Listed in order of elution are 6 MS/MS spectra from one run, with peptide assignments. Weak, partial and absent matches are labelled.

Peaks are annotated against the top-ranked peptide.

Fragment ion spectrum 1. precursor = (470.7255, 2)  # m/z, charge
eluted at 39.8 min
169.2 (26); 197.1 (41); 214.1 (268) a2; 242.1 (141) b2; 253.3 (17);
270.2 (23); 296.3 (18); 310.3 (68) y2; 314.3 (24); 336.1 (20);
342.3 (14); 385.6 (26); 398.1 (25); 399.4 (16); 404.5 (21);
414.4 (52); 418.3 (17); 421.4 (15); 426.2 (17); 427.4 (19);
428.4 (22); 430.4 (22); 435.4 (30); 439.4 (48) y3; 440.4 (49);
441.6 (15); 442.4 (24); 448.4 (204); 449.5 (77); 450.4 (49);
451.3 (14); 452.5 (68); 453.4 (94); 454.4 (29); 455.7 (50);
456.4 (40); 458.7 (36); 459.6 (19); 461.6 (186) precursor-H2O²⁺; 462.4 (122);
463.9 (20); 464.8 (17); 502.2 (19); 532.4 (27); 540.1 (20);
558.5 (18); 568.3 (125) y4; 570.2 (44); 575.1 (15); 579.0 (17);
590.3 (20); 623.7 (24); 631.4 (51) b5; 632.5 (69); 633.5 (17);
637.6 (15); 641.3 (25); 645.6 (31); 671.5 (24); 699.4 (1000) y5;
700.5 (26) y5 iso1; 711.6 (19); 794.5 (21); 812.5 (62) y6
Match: [Carbamidomethyl]-ALMEEYK
ID confidence: 0.70
Lower-ranked matches: none

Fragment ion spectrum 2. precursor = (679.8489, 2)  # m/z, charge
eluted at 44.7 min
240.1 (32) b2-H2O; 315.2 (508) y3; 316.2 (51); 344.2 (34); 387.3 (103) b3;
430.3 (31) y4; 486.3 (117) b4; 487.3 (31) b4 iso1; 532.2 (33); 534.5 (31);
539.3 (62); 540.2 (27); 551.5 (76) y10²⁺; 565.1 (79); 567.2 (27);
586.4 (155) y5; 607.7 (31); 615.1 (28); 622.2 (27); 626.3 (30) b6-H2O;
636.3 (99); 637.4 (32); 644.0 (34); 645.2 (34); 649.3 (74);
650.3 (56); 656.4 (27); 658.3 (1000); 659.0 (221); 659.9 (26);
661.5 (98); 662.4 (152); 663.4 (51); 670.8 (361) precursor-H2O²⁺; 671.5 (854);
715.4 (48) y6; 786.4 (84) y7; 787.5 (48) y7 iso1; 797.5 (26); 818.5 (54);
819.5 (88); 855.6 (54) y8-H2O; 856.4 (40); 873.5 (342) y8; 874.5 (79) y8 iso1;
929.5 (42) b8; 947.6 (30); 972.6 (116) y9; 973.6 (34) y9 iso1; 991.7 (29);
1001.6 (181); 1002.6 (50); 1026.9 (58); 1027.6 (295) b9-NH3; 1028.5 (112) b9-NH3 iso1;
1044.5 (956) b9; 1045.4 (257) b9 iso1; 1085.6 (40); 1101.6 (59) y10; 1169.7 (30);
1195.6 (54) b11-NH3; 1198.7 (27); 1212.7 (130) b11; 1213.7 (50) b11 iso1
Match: [Carbamyl]-TIEVSAERDPAK
ID confidence: 0.90
Lower-ranked matches: none

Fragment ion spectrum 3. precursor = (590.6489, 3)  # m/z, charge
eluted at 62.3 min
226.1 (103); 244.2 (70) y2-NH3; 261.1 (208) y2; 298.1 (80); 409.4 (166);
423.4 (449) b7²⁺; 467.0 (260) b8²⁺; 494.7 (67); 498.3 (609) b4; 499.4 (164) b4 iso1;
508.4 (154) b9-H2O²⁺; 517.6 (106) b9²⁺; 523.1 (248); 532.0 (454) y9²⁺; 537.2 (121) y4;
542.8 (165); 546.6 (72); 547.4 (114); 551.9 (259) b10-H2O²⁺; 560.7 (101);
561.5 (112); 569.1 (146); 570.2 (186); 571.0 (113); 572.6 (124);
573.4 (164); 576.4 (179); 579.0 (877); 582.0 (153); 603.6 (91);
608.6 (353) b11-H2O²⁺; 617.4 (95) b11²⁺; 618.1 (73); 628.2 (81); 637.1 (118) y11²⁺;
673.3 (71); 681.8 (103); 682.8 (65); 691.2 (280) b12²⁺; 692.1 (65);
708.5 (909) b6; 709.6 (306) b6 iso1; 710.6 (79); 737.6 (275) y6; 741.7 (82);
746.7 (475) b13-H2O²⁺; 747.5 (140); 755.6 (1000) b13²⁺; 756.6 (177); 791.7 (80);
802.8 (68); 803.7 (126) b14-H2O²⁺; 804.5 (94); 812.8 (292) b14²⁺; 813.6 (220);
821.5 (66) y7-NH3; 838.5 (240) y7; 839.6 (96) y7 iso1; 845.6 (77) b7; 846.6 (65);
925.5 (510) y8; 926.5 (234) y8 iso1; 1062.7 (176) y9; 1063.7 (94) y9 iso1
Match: [Carbamyl]-ARVQPLHSTSLFENK
ID confidence: 0.80
Lower-ranked matches: none

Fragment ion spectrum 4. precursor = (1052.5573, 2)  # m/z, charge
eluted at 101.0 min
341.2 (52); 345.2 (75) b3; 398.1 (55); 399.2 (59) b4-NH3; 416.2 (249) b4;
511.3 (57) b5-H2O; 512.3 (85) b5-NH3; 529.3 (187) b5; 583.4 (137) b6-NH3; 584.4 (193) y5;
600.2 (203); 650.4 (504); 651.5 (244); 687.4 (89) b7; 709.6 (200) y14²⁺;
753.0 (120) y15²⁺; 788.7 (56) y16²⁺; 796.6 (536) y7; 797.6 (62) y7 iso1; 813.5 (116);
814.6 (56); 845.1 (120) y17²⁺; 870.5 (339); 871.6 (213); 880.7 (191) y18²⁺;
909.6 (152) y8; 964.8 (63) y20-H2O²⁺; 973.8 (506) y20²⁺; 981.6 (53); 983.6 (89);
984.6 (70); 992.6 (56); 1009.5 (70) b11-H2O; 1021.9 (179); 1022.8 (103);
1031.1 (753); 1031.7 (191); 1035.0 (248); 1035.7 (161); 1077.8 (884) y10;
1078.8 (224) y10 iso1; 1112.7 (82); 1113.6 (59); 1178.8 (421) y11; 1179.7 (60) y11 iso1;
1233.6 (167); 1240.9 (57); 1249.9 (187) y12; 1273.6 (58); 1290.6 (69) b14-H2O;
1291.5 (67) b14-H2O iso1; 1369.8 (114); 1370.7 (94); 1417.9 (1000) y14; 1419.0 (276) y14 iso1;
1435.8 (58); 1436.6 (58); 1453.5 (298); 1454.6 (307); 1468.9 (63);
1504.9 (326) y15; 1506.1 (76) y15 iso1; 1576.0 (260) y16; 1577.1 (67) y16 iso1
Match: [Carbamyl]-DGEAIASPAATPALPDIARPK
ID confidence: 0.80
Lower-ranked matches: none

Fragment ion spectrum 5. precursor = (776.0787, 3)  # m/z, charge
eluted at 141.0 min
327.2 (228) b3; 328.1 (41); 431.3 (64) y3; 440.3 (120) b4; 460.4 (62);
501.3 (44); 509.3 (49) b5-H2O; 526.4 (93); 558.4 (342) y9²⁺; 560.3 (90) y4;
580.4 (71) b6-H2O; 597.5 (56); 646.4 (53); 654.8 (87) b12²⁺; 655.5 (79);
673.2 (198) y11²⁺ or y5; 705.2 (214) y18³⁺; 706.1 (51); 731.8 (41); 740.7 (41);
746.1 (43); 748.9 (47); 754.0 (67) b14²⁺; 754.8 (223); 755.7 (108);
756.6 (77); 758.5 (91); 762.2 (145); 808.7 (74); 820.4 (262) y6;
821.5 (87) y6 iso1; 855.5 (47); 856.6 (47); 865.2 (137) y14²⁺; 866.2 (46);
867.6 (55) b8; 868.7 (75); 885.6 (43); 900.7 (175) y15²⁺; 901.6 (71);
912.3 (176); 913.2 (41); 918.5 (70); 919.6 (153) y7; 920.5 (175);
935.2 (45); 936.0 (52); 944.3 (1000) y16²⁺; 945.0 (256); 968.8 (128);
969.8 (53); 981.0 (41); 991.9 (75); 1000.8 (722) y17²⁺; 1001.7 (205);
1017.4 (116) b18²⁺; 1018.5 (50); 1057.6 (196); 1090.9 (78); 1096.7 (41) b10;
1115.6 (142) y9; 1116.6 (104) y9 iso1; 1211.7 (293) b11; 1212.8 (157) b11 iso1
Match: [Carbamyl]-GLLISAIRDNDPVVFLEHM[Oxidation]K
ID confidence: 0.85
Lower-ranked matches: none

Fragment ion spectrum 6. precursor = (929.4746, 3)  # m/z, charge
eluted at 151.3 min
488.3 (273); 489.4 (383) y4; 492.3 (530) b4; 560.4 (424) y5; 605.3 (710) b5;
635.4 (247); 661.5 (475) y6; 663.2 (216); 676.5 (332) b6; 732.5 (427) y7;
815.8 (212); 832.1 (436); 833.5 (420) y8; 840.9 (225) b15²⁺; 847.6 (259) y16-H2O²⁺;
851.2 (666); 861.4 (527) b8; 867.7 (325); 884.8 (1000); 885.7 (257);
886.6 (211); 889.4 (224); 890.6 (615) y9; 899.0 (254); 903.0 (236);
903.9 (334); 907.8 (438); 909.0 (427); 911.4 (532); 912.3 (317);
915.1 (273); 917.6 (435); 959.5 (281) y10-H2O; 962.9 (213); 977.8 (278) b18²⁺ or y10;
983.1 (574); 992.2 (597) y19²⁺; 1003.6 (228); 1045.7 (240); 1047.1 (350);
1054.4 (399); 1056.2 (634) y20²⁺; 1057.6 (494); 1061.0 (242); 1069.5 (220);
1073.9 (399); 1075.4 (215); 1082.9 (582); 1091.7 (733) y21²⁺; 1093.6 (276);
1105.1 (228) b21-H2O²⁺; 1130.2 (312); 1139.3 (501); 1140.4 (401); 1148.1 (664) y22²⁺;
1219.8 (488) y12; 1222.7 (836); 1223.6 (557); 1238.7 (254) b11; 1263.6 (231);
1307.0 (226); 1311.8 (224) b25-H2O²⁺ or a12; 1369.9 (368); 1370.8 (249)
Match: [Carbamyl]-GIDYLAQGTLYTDIIESGTATAQTIK
ID confidence: 0.85
Lower-ranked matches: none

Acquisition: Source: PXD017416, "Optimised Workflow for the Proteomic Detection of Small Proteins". The sample was obtained from Bacillus subtilis subsp. subtilis str. 168. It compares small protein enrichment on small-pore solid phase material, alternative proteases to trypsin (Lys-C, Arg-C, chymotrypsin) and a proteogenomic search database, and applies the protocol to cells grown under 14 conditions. Sample details: strain: 168 trp+; material: cells; extract: Lys-C digest; method: LTQ Orbitrap Elite, CID. The proteins underwent trypsin digestion. Method used for fragmentation: CID. Fragment m/z values are accurate only to about 0.5.